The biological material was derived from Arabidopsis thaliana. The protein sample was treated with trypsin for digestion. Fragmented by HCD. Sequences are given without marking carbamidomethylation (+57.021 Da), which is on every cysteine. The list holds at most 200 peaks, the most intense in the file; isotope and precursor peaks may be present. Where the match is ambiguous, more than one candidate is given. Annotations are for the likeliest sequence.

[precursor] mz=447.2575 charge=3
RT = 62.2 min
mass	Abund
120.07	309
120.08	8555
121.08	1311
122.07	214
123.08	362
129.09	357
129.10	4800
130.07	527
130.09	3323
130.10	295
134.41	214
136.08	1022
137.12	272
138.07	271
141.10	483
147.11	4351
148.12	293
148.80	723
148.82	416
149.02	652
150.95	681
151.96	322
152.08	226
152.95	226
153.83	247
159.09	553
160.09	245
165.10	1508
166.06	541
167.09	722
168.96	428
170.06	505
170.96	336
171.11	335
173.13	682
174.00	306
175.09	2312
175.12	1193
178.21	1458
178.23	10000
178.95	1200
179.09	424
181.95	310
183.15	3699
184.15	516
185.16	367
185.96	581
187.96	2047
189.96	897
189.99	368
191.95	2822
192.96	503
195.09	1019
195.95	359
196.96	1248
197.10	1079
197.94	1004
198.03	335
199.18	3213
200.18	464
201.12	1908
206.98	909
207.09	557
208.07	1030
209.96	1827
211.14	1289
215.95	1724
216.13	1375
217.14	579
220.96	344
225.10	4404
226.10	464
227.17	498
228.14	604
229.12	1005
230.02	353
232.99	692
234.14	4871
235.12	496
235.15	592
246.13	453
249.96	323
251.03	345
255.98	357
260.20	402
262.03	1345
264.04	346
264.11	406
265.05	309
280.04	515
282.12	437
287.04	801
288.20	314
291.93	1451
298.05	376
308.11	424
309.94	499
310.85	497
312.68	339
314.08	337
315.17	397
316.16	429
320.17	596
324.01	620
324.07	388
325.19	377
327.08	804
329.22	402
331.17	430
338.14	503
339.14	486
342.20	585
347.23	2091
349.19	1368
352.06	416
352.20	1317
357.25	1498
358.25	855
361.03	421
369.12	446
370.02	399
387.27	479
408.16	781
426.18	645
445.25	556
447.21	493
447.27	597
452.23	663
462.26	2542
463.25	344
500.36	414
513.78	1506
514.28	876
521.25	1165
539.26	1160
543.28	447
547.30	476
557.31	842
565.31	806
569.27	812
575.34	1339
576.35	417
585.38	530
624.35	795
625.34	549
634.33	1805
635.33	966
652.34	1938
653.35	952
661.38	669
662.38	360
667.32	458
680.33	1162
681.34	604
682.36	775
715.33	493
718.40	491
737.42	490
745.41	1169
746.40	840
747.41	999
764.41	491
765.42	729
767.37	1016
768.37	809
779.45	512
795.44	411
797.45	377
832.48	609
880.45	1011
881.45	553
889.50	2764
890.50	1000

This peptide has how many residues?
13 residues in total.

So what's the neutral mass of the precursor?
1338.751 Da, where the mass equals 3 times (m/z − 1.00728).

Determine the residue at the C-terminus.
Lysine [K].

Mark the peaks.
y1-18 129.10 | y1-17 130.09 | y1-18 13C 130.10 | y1 147.11 | y1 13C 148.12 | a2 199.18 | a2 13C 200.18 | y2-18 216.13 | b2 227.17 | y2 234.14 | y2 13C 235.15 | internal SHG-18 264.11 | internal SHG 282.12 | internal GGSL 315.17 | y3-18 329.22 | internal SHGG 339.14 | internal LLN[Deamidated] 342.20 | y3 347.23 | y9^2 445.25 | y4 462.26 | y10^2 513.78 | y10^2 13C 514.28 | b6-18 547.30 | b6 565.31 | y5 575.34 | y5 13C 576.35 | a7 624.35 | a7 13C 625.34 | b7-18 634.33 | b7 652.34 | b7 13C 653.35 | b8-18 747.41 | b8 765.42 | y8 832.48 | y9 889.50 | y9 13C 890.50

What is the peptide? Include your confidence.
1. LISHGGSLLN[Deamidated]LSK - confident

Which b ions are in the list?
b2, b6, b7 and b8.